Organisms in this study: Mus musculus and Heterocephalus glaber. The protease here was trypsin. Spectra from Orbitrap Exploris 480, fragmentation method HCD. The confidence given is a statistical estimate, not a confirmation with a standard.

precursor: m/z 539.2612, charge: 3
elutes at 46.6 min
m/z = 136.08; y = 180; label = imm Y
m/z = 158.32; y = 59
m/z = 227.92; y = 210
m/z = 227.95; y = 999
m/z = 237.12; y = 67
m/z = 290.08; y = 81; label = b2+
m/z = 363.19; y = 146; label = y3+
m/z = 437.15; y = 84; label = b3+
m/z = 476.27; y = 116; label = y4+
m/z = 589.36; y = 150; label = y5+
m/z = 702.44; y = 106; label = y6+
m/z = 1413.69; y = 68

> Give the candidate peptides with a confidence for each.
1. C[+57.0215]EFQDAYILLSEK, 99%

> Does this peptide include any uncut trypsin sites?
It has none.

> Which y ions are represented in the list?
y3, y4, y5 and y6.

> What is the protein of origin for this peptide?
60 kDa heat shock protein, mitochondrial (Hspd1, A0AAX6SAG1, Heterocephalus glaber), residues 237 to 249 (not unique: other genes encoding it, 1).